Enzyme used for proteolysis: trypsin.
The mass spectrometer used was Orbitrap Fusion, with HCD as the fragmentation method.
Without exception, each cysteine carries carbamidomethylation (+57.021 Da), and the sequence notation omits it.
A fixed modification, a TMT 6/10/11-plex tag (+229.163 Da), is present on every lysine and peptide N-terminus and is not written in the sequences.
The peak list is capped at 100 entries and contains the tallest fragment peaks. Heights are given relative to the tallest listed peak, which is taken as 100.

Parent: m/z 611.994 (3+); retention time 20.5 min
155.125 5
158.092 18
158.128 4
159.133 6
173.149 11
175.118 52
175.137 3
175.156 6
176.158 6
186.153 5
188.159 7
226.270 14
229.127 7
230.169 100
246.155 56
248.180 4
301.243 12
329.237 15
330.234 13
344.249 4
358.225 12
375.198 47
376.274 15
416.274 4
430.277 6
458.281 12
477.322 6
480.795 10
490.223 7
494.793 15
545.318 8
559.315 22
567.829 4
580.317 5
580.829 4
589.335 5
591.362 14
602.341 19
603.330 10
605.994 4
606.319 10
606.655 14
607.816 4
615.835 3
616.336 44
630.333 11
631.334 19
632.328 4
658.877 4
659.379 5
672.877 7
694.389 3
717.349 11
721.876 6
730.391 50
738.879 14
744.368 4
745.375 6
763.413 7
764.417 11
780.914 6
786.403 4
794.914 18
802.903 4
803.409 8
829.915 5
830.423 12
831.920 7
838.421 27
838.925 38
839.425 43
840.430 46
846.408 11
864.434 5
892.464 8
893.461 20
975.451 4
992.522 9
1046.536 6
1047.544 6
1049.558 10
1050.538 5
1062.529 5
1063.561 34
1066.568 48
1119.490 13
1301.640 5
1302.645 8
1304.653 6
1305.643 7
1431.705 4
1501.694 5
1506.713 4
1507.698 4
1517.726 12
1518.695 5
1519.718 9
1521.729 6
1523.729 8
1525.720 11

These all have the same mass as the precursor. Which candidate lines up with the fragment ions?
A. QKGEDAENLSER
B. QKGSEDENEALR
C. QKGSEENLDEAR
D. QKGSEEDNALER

Answer: C, QKGSEENLDEAR. b and y ions with a match: 5 for A, 9 for B, 16 for C and 11 for D.

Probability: 99%
Marked peaks:
y1-17 158.092
y1 175.118
y2-17 229.127
intact tag 230.169
y2 246.155
a1 330.234
b1 358.225
y3 375.198
b4^2 430.277
y4 490.223
b5^2 494.793
b6^2 559.315
parent-18^3 605.994
parent-17^3 606.319
parent-17^3 iso1 606.655
b7-17^2 607.816
b7^2 616.336
b8^2 672.877
y6 717.349
b9-17^2 721.876
b9^2 730.391
y11^2 738.879
b10-17^2 786.403
b10^2 794.914
b11^2 830.423
y10 1119.490